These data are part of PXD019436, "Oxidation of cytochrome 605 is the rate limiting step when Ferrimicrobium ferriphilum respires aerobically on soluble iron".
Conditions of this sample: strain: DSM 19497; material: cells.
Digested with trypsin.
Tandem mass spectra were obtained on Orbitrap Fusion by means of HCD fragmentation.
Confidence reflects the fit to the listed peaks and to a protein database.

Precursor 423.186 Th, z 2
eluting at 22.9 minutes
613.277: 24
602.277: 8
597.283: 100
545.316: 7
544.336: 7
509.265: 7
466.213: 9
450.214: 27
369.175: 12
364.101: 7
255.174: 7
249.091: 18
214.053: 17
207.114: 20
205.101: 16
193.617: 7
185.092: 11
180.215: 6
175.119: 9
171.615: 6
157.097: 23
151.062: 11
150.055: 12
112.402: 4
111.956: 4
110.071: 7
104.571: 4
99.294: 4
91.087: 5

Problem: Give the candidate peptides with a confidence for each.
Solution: TM[+15.9949]FSMGR, probability 0.95

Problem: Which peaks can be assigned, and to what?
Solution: y1 175.119; y4 450.214; y5 597.283; b2 249.091; b2-CH4SO 185.092

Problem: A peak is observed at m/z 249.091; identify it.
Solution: m/z 249.091 is labelled b2, which refers to the first 2 residues (TM), charge 1+.

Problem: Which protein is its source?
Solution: Putrescine importer PuuP (puuP4, A0A0D8FRC7), residues 323 to 329.